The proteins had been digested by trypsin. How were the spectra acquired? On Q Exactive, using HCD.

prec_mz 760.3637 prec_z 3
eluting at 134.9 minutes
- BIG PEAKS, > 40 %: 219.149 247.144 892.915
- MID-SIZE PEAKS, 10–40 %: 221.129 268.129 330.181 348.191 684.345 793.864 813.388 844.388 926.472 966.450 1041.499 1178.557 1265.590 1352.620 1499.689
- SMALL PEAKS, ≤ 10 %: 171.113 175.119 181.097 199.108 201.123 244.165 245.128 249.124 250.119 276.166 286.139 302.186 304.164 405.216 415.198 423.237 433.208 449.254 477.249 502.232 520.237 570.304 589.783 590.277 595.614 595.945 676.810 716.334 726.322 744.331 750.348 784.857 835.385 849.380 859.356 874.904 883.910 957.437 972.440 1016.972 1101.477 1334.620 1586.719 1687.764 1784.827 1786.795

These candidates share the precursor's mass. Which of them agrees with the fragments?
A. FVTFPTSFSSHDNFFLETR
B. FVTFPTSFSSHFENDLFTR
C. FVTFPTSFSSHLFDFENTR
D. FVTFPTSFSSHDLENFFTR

FVTFPTSFSSHDLENFFTR, candidate D. The b and y ions that match come to 22 for A, 21 for B, 20 for C and 25 for D.

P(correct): 99%
Fragment annotation: 171.113 [internal-PT-CO] | 175.119 [y1] | 181.097 [internal-PT-H2O] | 199.108 [internal-PT] | 201.123 [internal-VT] | 219.149 [a2] | 221.129 [internal-TF-CO] | 245.128 [internal-FP] | 247.144 [b2] | 249.124 [internal-TF] | 268.129 [internal-PTS-H2O] | 276.166 [y2] | 286.139 [internal-PTS] | 330.181 [b3-H2O] | 348.191 [b3] | 423.237 [y3] | 433.208 [internal-FPTS] | 477.249 [b4-H2O] | 520.237 [internal-PTSFS] | 570.304 [y4] | 589.783 [y9++] | 676.810 [y11++] | 684.345 [y5] | 750.348 [y12++] | 784.857 [y13-H2O++] | 793.864 [y13++] | 813.388 [y6] | 835.385 [y14-H2O++] | 844.388 [y14++] | 883.910 [y15-H2O++] | 892.915 [y15++] | 926.472 [y7] | 957.437 [y16-H2O++] | 966.450 [y16++] | 1016.972 [y17++] | 1041.499 [y8] | 1178.557 [y9] | 1265.590 [y10] | 1334.620 [y11-H2O] | 1352.620 [y11] | 1499.689 [y12] | 1586.719 [y13] | 1687.764 [y14] | 1784.827 [y15]